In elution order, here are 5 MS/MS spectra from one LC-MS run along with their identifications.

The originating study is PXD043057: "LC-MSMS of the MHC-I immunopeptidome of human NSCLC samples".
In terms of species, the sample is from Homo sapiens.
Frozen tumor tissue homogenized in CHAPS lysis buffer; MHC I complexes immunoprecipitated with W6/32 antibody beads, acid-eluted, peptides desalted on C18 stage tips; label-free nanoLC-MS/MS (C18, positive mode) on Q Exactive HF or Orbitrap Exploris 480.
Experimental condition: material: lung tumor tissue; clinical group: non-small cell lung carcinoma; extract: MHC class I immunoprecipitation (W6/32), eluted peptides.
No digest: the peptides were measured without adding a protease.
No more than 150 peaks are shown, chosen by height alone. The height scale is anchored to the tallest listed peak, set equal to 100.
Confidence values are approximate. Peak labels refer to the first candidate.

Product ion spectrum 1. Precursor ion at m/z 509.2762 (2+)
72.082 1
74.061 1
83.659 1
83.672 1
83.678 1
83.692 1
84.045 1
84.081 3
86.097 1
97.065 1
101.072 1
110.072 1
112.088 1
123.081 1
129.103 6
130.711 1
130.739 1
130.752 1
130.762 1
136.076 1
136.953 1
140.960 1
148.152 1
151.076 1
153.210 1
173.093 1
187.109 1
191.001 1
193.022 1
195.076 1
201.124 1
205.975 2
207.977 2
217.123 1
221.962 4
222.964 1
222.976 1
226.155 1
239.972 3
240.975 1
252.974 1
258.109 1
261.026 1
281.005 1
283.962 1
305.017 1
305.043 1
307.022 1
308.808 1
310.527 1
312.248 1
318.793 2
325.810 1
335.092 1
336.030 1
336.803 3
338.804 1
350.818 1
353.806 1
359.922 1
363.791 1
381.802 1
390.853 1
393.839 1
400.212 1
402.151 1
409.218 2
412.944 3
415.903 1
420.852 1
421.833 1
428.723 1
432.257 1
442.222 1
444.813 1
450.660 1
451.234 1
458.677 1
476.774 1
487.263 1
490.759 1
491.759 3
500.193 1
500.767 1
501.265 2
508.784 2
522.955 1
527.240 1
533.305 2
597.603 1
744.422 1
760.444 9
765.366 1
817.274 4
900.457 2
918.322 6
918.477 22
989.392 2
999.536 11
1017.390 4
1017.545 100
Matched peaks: 72.08 imm V, 74.06 imm T, 84.05 imm E-H2O, 101.07 a1, 112.09 imm R-NH3, 201.12 y2-H2O, 258.11 b2, 400.21 b7^2, 432.26 y4, 442.22 b8-NH3^2, 500.77 precursor-NH3^2, 533.31 y5, 760.44 y7, 900.46 b8, 1017.55 precursor
Peptide candidates:
1. QEARTGRTV (0.90)
Calculated mass: 1016.5363 Da | Mass error: +1.5 ppm | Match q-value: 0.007 | From protein: InaD-like protein (PATJ, Q8NI35)

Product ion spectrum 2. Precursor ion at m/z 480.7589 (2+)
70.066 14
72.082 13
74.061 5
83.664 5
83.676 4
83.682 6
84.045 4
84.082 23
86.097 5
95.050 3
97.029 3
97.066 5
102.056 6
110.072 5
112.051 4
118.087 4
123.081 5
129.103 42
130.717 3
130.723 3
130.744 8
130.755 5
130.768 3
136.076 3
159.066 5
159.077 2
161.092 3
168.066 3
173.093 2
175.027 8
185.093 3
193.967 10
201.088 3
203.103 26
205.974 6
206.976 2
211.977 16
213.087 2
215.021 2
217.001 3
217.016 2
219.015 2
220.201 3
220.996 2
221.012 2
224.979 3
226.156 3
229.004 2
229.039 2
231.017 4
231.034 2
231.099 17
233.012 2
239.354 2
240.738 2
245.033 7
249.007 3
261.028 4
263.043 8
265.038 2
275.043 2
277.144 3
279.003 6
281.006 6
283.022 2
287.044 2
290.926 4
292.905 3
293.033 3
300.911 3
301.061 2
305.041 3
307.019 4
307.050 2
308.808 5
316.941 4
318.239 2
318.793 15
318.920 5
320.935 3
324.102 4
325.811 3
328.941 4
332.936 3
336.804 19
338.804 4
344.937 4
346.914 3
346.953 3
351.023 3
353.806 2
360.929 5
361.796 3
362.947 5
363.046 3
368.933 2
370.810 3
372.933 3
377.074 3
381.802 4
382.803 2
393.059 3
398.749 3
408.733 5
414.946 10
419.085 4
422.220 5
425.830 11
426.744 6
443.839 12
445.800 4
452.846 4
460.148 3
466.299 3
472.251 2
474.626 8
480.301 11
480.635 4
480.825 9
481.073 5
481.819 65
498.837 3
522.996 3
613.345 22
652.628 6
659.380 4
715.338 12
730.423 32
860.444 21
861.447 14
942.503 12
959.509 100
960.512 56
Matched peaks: 72.08 imm V, 74.06 a1, 84.05 imm E-H2O, 84.08 imm K-NH3, 102.06 imm E, 118.09 y1, 203.10 a2, 213.09 b2-H2O, 231.10 b2, 422.22 b8^2, 472.25 precursor-NH3^2, 659.38 y6, 715.34 b7, 730.42 y7, 960.51 precursor
Peptide candidates:
1. TEAERGAKV (0.90)
Calculated mass: 959.5036 Da | Mass error: -0.4 ppm | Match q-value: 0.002 | From protein: CDP-diacylglycerol--glycerol-3-phosphate 3-phosphatidyltransferase, mitochondrial (PGS1, Q32NB8)

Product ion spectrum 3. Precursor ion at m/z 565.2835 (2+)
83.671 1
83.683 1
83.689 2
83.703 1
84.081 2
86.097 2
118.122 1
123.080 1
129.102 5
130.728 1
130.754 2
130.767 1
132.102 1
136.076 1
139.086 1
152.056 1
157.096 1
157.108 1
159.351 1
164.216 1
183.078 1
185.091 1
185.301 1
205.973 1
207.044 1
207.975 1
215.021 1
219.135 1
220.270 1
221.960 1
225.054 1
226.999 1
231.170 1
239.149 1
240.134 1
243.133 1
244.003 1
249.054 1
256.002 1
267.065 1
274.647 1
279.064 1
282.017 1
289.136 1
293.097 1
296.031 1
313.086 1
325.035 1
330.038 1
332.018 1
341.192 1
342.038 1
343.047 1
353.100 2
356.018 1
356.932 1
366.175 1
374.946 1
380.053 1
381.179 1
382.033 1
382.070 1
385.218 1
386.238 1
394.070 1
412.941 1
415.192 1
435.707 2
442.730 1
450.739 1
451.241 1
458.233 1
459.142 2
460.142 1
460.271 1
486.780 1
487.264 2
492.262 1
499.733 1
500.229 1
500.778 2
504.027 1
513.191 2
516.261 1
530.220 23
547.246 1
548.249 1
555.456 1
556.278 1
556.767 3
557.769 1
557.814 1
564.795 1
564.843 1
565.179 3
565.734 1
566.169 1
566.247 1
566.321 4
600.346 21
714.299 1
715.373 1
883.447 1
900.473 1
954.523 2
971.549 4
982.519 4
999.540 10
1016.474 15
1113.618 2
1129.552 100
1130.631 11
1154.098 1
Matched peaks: 86.10 imm L/I, 132.10 y1, 243.13 y2-NH3, 341.19 internal PSR, 415.19 b3, 435.71 b7^2, 499.73 b8^2, 513.19 b4-NH3, 530.22 b4, 556.28 precursor-H2O^2, 556.77 precursor-NH3^2, 600.35 y5, 714.30 b6, 715.37 y6
Peptide candidates:
1. REEDPSRQI (0.90)
Calculated mass: 1128.5523 Da | Mass error: +0.1 ppm | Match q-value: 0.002 | From protein: Integrin alpha-11 (ITGA11, Q9UKX5)

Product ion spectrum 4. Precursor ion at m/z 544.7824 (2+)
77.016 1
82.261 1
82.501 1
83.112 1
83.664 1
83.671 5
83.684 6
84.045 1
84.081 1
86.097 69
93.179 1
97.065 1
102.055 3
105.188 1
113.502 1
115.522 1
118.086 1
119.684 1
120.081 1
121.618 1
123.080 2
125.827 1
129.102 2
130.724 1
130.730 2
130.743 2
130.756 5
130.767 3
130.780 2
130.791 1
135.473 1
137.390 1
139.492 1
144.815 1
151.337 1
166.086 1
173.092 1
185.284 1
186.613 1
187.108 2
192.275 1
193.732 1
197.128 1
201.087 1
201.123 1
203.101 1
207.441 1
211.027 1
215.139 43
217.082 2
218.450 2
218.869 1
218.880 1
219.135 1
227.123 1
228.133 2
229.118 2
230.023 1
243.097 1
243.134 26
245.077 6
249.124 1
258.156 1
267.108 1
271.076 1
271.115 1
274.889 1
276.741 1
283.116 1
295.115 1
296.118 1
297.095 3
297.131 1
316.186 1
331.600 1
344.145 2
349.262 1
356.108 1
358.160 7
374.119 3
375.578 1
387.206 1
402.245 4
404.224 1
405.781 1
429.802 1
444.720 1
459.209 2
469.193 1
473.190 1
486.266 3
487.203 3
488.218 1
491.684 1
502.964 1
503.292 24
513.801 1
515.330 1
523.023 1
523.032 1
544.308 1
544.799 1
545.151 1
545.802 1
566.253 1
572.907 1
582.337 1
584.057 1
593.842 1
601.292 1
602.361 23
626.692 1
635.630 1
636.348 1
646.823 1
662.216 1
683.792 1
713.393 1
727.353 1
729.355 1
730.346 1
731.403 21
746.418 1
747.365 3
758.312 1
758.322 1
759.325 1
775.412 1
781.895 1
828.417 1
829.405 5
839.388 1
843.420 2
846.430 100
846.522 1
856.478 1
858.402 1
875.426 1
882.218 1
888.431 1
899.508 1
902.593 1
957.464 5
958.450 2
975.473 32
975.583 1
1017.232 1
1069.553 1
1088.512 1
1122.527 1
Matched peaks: 84.05 imm E-H2O, 86.10 imm L/I, 102.06 imm E, 118.09 y1, 201.12 internal VT, 215.14 a2, 217.08 internal ED-CO, 228.13 y2-H2O, 229.12 y2-NH3, 243.13 b2, 245.08 internal ED, 258.16 internal TR, 344.15 internal DEV, 356.11 internal EDE-H2O, 358.16 b3, 374.12 internal EDE, 402.25 y3, 459.21 a4, 469.19 b4-H2O, 473.19 internal EDEV, 486.27 y4-NH3, 487.20 b4, 503.29 y4, 602.36 y5, 713.39 y6-H2O, 731.40 y6, 828.42 y7-H2O, 829.41 y7-NH3, 843.42 b7, 846.43 y7, 957.46 y8-H2O, 958.45 y8-NH3, 975.47 y8
Peptide candidates:
1. IEDEVTRQV (0.98)
Calculated mass: 1087.5510 Da | Mass error: -0.6 ppm | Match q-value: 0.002

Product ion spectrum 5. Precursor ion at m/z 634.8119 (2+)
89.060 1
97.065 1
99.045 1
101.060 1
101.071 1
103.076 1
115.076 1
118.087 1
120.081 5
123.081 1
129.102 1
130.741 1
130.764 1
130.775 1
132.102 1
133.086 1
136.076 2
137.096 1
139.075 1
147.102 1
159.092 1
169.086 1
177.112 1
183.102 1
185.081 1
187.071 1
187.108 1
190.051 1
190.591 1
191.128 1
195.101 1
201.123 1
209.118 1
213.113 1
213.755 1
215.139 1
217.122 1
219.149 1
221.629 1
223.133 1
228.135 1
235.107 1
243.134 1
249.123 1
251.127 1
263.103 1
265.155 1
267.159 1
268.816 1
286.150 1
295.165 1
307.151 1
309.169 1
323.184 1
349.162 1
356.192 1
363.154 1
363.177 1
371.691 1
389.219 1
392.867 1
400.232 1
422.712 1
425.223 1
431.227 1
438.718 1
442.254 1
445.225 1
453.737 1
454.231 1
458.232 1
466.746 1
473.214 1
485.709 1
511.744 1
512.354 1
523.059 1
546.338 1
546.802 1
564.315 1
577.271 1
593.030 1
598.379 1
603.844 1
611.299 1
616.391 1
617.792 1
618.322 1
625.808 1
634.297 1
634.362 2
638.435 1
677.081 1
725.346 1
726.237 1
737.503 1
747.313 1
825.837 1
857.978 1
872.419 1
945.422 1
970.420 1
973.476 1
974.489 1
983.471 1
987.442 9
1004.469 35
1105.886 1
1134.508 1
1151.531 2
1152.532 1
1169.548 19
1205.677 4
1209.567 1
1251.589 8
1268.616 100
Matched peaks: 118.09 y1, 120.08 imm F, 159.09 imm W, 265.16 y2, 286.15 b2, 363.18 b5-NH3^2, 371.69 b5^2, 425.22 b3-NH3, 442.25 b3, 445.23 b6^2, 611.30 b4-NH3, 625.81 precursor-H2O^2, 725.35 b5-NH3, 872.42 b6-NH3, 983.47 y7, 987.44 b7-NH3, 1004.47 b7, 1134.51 b8-NH3, 1151.53 b8, 1152.53 b8 isotope, 1268.62 precursor
Peptide candidates:
1. RERWNFDFV (0.90)
Calculated mass: 1267.6098 Da | Mass error: -0.4 ppm | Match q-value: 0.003 | From protein: Cyclin-dependent kinase inhibitor 1 (CDKN1A, P38936)